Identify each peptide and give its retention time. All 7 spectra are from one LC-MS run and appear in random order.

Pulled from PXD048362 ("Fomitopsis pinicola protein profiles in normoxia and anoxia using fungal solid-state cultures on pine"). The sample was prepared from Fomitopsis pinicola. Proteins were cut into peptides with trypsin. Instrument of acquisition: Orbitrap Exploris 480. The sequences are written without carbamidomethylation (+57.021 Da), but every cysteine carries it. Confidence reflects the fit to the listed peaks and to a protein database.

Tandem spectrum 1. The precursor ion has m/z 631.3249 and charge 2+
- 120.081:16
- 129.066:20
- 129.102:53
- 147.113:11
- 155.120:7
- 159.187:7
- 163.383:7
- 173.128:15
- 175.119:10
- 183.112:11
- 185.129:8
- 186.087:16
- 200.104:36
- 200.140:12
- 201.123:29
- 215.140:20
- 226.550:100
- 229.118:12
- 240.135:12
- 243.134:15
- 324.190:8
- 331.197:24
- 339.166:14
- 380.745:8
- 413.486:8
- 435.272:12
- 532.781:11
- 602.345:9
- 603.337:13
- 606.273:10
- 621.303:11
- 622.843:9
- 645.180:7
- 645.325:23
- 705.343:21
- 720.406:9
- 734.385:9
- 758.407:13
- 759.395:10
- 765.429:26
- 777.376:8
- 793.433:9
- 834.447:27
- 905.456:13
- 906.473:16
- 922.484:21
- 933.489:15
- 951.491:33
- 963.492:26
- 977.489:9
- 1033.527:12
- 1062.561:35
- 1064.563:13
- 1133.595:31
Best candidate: EVGAFLAENSPK, 0.99
Peak identities: 120.081 F immonium; 129.102 y1-H2O; 147.113 y1; 201.123 a2; 229.118 b2; 331.197 y3; 339.166 b4-H2O; 645.325 y6; 758.407 y7; 905.456 y8; 1033.527 y10
Elution time: 47.4 minutes

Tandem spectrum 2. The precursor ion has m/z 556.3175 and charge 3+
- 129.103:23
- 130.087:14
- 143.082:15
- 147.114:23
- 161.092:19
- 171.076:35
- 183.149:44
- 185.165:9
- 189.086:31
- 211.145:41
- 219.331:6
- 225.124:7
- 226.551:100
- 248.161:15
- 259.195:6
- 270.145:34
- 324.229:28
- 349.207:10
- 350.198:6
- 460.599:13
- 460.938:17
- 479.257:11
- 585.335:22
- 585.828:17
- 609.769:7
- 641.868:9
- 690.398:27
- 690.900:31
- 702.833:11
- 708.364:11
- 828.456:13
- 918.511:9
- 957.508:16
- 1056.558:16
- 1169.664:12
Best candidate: STVPILVEHGTAITTK, 0.99
Peak identities: 129.103 y1-H2O; 130.087 y1-NH3; 147.114 y1; 161.092 a2; 171.076 b2-H2O; 183.149 internal PI-CO; 189.086 b2; 211.145 internal PI; 248.161 y2; 270.145 b3-H2O; 324.229 internal PIL; 349.207 y3; 460.599 y13^3+; 460.938 y13^3+ 13C; 479.257 y9^2+; 585.335 y11^2+; 641.868 y12^2+; 690.398 y13^2+; 690.900 y13^2+ 13C; 828.456 y8; 957.508 y9; 1056.558 y10; 1169.664 y11
Elution time: 46.8 minutes

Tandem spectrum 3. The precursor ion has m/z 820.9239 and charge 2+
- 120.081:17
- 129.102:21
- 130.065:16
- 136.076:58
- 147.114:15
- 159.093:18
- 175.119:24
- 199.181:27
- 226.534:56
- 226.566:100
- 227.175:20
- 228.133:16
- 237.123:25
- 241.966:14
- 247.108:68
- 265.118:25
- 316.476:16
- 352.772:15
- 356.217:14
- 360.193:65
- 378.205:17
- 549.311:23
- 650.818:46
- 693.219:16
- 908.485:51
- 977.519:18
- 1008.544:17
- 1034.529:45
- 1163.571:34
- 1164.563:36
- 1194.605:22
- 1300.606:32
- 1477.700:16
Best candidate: GLGLHEGEIADIFNR, 0.99
Peak identities: 120.081 F immonium; 175.119 y1; 228.133 b3; 549.311 y4; 650.818 y11^2+; 977.519 b10; 1034.529 y9; 1163.571 y10; 1300.606 y11
Elution time: 71.4 minutes

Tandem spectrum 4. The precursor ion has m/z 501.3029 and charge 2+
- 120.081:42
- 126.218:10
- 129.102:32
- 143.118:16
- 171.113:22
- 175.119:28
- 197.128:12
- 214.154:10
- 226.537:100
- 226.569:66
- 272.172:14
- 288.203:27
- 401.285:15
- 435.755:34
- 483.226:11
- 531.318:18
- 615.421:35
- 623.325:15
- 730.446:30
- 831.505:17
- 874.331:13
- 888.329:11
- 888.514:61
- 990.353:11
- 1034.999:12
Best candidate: LGTDTLILR, 0.99
Peak identities: 143.118 a2; 171.113 b2; 175.119 y1; 288.203 y2; 401.285 y3; 435.755 y8-H2O^2+; 615.421 y5; 730.446 y6; 888.514 y8
Elution time: 55.8 minutes

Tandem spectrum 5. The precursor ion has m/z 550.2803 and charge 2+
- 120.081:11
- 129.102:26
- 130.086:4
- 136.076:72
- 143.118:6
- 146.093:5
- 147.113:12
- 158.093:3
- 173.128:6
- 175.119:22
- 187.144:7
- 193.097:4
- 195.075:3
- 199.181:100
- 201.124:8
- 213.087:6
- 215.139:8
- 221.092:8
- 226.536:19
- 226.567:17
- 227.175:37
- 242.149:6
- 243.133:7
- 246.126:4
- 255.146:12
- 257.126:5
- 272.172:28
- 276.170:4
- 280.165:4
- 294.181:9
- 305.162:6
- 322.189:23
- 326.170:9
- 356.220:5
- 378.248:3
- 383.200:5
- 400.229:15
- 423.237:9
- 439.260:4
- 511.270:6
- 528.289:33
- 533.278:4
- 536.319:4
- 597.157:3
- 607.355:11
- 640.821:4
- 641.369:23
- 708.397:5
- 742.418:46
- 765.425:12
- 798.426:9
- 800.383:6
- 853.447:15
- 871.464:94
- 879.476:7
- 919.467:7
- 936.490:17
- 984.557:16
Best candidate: YGNGTAIFTR, 0.99
Peak identities: 120.081 F immonium; 136.076 Y immonium; 158.093 y1-NH3; 175.119 y1; 193.097 a2; 221.092 b2; 276.170 y2; 423.237 y3; 536.319 y4; 607.355 y5; 708.397 y6; 765.425 y7; 879.476 y8; 919.467 y9-NH3; 936.490 y9
Another precursor seems to contribute: LLETLQQPR [z=2] - 227.175 b2; 272.172 y2; 356.220 b3; 400.229 y3; 528.289 y4; 641.369 y5; 742.418 y6; 871.464 y7
Elution time: 38.6 minutes

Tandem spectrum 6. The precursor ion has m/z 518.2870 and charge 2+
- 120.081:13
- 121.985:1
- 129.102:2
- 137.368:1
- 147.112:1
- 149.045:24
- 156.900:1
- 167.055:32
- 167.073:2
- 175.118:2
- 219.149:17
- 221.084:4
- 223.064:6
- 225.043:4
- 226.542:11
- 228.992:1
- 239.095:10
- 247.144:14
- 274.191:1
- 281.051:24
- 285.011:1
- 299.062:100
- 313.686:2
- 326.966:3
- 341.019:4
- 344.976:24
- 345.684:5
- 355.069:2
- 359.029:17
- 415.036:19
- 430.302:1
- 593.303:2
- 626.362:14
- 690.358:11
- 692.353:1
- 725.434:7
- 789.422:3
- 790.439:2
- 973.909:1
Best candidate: FVVPSM[+15.9949]ALR, 0.99
Peak identities: 120.081 F immonium; 175.118 y1; 219.149 a2; 247.144 b2; 313.686 y6-CH4SO^2+; 345.684 y6^2+; 593.303 y5; 626.362 y6-CH4SO; 690.358 y6; 789.422 y7
Elution time: 48.7 minutes

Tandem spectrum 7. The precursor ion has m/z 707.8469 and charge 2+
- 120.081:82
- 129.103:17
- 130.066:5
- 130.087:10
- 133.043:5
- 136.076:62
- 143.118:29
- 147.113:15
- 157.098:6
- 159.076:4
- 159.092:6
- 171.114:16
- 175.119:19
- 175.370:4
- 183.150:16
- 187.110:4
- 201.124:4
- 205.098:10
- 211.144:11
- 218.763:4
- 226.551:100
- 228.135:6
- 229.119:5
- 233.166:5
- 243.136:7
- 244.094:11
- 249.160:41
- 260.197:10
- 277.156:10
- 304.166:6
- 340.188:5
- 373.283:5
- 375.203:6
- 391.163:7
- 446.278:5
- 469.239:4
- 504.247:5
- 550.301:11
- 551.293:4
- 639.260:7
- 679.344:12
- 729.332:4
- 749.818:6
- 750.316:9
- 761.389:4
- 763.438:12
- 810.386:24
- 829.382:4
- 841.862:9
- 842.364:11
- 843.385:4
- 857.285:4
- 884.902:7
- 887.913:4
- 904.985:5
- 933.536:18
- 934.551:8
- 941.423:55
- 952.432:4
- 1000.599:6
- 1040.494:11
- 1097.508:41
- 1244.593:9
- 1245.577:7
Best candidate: GLFGVMMEVFER, 0.99
Peak identities: 120.081 F immonium; 143.118 a2; 171.114 b2; 175.119 y1; 304.166 y2; 375.203 b4; 550.301 y4; 679.344 y5; 810.386 y6; 941.423 y7; 1040.494 y8; 1097.508 y9; 1244.593 y10
Elution time: 98.7 minutes